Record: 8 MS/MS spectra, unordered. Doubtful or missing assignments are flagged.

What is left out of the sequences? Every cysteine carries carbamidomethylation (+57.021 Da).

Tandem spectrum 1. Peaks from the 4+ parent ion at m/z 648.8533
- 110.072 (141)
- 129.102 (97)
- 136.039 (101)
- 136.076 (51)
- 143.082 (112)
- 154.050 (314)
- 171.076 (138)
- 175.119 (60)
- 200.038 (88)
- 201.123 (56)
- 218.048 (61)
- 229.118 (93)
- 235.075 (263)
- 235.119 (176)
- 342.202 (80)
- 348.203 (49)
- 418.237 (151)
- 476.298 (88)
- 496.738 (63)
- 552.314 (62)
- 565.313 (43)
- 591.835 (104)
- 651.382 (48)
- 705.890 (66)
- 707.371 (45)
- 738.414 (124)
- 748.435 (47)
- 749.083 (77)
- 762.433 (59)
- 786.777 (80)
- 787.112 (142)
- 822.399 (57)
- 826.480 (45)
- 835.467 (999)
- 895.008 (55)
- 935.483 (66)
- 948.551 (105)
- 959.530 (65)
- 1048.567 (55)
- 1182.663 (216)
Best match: SM(+15.99)LDIVEHDLLKPHLPSVTYLR, 99%
Monoisotopic mass: 2591.3781 Da; Bond coverage: 12 of 21; Neutral mass: 2591.384 Da
Identified fragments: 175.119 (y1), 552.314 (y4), 651.382 (y5), 738.414 (y6), 835.467 (y7), 418.237 (y7^2), 948.551 (y8), 1182.663 (y10), 591.835 (y10^2), 826.480 (y14^2), 895.008 (y15^2), 959.530 (y16^2), 749.083 (y19^3), 786.777 (y20^3), 235.075 (b2), 171.076 (b2-CH4SO), 201.123 (VT internal), 229.118 (LD internal), 235.119 (PH internal), 342.202 (LDI internal), 348.203 (PHL internal), 476.298 (LKPH internal), 110.072 (immonium H), 136.076 (immonium Y), 787.112 (y20^3 iso1)

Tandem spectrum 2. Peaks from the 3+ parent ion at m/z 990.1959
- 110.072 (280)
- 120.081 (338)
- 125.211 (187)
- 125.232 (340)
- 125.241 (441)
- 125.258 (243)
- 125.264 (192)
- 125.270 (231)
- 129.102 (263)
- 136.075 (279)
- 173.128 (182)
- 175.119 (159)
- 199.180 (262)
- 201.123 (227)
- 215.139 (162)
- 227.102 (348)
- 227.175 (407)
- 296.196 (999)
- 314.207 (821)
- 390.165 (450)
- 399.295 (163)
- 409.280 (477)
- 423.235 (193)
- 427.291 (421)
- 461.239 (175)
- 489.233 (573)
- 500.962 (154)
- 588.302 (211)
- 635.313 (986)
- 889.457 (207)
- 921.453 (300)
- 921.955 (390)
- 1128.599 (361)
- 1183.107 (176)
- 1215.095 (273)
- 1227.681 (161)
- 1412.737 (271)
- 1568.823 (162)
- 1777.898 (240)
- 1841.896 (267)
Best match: LLSLLPEYVVPYM(+15.99)IHLLAHDPDFTR, 90%
Monoisotopic mass: 2967.5568 Da; Bond coverage: 8 of 24; Neutral mass: 2967.566 Da
Identified fragments: 175.119 (y1), 423.235 (y3), 635.313 (y5), 1841.896 (y15), 921.453 (y15^2), 1215.095 (y20^2), 227.175 (b2), 314.207 (b3), 427.291 (b4), 1777.898 (y15-CH4SO), 889.457 (y15-CH4SO^2), 1183.107 (y20-CH4SO^2), 296.196 (b3-H2O), 409.280 (b4-H2O), 199.180 (a2), 399.295 (a4), 173.128 (LS-CO internal), 201.123 (LS internal), 227.102 (PE internal), 390.165 (PEY internal), 489.233 (PEYV internal), 588.302 (PEYVV internal), 110.072 (immonium H), 120.081 (immonium F), 136.075 (immonium Y), 921.955 (y15^2 iso1)

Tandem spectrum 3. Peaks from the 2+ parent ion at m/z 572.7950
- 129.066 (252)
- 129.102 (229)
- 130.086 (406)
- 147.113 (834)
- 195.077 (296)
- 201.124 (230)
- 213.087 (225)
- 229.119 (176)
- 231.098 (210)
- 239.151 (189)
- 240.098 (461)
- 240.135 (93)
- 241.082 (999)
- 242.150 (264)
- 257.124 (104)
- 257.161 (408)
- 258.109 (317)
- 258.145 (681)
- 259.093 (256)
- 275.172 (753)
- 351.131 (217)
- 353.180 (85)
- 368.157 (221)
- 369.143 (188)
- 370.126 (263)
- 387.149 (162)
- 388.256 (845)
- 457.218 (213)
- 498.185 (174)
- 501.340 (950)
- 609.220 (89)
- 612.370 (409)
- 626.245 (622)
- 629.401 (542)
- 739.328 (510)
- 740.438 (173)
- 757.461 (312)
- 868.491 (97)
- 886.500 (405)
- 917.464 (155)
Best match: EEQ(+0.98)QQLLQK, 95%
Monoisotopic mass: 1143.5772 Da; Bond coverage: 7 of 8; Neutral mass: 1143.575 Da
Identified fragments: 147.113 (y1), 275.172 (y2), 388.256 (y3), 501.340 (y4), 629.401 (y5), 757.461 (y6), 886.500 (y7), 259.093 (b2), 129.102 (y1-H2O), 130.086 (y1-NH3), 257.161 (y2-H2O), 258.145 (y2-NH3), 612.370 (y5-NH3), 740.438 (y6-NH3), 241.082 (b2-H2O), 370.126 (b3-H2O), 498.185 (b4-H2O), 626.245 (b5-H2O), 739.328 (b6-H2O), 231.098 (a2), 242.150 (QL internal), 257.124 (QQ internal), 258.109 (Q(+0.98)Q internal), 369.143 (EQ(+0.98)Q-H2O internal), 387.149 (EQ(+0.98)Q internal)

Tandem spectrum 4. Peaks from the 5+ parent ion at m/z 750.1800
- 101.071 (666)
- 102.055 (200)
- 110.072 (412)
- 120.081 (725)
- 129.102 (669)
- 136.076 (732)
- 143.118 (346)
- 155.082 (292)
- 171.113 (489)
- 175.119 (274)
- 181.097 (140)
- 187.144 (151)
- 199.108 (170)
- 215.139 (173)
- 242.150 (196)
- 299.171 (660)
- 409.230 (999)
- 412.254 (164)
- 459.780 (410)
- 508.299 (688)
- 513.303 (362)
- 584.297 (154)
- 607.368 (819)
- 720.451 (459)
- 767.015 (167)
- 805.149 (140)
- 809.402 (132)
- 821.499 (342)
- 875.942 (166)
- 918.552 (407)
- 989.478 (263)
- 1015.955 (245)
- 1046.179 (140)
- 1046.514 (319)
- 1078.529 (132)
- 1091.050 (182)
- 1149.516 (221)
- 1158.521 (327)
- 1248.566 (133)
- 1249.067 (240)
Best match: GLQLTPGIGGMQQ(+0.98)HFFDDEDRTVPSTPTLVVPHR, 30% / GLQLTPGIGGMQ(+0.98)QHFFDDEDRTVPSTPTLVVPHR, 30% / GLQLTPGIGGMQQHFFDDEDRTVPSTPTLVVPHR with an M+1 precursor, 25%
Neutral mass: 3745.864 Da
Identified fragments under the best match: 175.119 (y1), 409.230 (y3), 508.299 (y4), 607.368 (y5), 720.451 (y6), 821.499 (y7), 918.552 (y8), 459.780 (y8^2), 1091.050 (y19^2), 1046.514 (y28^3), 171.113 (b2), 299.171 (b3), 412.254 (b4), 513.303 (b5), 143.118 (a2), 155.082 (PG internal), 181.097 (TP-H2O internal), 187.144 (LT-CO internal), 199.108 (TP internal), 215.139 (LT internal), 242.150 (LQ internal), 101.071 (immonium Q), 102.055 (immonium E), 110.072 (immonium H), 120.081 (immonium F)

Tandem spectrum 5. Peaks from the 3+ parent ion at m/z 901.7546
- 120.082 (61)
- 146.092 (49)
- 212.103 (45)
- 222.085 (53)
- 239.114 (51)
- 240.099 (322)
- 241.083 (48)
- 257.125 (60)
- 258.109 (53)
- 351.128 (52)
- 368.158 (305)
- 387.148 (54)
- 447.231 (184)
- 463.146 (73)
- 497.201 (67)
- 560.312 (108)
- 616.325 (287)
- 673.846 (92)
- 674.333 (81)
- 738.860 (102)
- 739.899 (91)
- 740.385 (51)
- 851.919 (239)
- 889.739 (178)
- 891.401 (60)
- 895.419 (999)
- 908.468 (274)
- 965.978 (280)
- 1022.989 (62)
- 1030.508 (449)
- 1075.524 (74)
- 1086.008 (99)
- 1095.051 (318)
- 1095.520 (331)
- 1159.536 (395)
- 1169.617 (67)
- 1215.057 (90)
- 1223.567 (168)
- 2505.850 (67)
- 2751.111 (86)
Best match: QQQEEEDLNLEDRGEETVLGGGTR with an M+1 precursor, 75% / Q(+0.98)QQEEEDLNLEDRGEETVLGGGTR, 15% / anything else, 10%
Neutral mass: 2702.242 Da (M+1 peak)
Identified fragments under the best match: 447.231 (y5), 560.312 (y6), 1075.524 (y11), 616.325 (y12^2), 673.846 (y13^2), 851.919 (y16^2), 908.468 (y17^2), 965.978 (y18^2), 1030.508 (y19^2), 1159.536 (y21^2), 1223.567 (y22^2), 257.125 (b2), 1086.008 (y20-H2O^2), 1215.057 (y22-NH3^2), 239.114 (b2-H2O), 240.099 (b2-NH3), 368.158 (b3-NH3), 497.201 (b4-NH3), 895.419 (precursor-H2O^3), 258.109 (QE internal)

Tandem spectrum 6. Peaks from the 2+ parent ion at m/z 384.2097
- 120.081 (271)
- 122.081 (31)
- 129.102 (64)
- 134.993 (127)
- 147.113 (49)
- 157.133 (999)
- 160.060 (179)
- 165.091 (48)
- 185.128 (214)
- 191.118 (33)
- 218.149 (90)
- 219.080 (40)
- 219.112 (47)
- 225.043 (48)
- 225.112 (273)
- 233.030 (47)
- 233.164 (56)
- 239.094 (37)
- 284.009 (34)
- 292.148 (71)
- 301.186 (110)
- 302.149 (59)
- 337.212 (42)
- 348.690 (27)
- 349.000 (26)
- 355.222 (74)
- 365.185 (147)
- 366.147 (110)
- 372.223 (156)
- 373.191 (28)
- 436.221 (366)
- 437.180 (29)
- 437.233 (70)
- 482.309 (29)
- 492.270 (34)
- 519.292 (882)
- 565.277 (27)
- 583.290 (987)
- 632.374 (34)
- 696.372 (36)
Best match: ALFAM(+15.99)AK, 99%
Monoisotopic mass: 766.4047 Da; Bond coverage: 6 of 6; Neutral mass: 766.405 Da
Identified fragments: 147.113 (y1), 218.149 (y2), 365.185 (y3), 436.221 (y4), 583.290 (y5), 292.148 (y5^2), 696.372 (y6), 348.690 (y6^2), 185.128 (b2), 129.102 (y1-H2O), 301.186 (y3-CH4SO), 372.223 (y4-CH4SO), 519.292 (y5-CH4SO), 632.374 (y6-CH4SO), 157.133 (a2), 191.118 (FA-CO internal), 219.080 (AM(+15.99) internal), 219.112 (FA internal), 366.147 (FAM(+15.99) internal), 120.081 (immonium F)

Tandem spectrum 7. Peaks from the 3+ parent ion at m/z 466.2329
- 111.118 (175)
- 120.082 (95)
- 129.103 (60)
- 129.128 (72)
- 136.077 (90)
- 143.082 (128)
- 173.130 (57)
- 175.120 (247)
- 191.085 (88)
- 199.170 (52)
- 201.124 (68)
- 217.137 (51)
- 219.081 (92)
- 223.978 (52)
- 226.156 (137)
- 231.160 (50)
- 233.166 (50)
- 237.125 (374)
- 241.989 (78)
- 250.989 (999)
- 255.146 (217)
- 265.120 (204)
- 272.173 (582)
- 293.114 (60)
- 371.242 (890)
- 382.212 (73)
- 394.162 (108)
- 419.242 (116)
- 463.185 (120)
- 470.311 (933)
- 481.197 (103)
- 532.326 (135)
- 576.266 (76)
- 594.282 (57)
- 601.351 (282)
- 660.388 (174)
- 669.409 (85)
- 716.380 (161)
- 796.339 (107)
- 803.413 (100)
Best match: TYESLSDMVVPR, 99%
Monoisotopic mass: 1395.6704 Da; Bond coverage: 10 of 11; Neutral mass: 1395.677 Da
Identified fragments: 175.120 (y1), 272.173 (y2), 371.242 (y3), 470.311 (y4), 601.351 (y5), 716.380 (y6), 803.413 (y7), 265.120 (b2), 394.162 (b3), 481.197 (b4), 594.282 (b5), 796.339 (b7), 255.146 (y2-NH3), 463.185 (b4-H2O), 576.266 (b5-H2O), 237.125 (a2), 173.130 (SL-CO internal), 201.124 (SL internal), 293.114 (YE internal), 136.077 (immonium Y)

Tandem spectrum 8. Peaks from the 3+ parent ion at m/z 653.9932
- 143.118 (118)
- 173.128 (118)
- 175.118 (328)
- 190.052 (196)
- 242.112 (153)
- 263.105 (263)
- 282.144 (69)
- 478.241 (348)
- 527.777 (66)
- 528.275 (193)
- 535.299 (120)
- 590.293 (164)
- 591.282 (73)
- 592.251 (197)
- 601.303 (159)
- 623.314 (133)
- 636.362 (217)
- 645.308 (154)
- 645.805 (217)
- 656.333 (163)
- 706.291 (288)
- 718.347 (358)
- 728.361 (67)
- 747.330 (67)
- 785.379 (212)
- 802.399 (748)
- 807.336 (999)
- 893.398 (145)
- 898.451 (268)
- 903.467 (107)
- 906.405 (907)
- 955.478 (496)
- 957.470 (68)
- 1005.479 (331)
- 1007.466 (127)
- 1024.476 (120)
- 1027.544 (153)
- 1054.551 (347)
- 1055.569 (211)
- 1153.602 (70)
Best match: LREEQEK(+42.01)VVTNCQER, 85% / (+42.01)-LREEQEKVVTNCQER, 5%
The doubt is over which residue is modified.
Monoisotopic mass: 1958.9480 Da; Bond coverage: 9 of 14; Neutral mass: 1958.958 Da
Identified fragments under the best match: 175.118 (y1), 592.251 (y4), 706.291 (y5), 807.336 (y6), 906.405 (y7), 1005.479 (y8), 528.275 (b4), 656.333 (b5), 785.379 (b6), 955.478 (b7), 478.241 (b7^2), 1054.551 (b8), 527.777 (b8^2), 1153.602 (b9), 143.118 (immonium K(ac))

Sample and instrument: Source species: Homo sapiens. Proteins were proteolysed with trypsin. The technique used to fragment the peptides was HCD.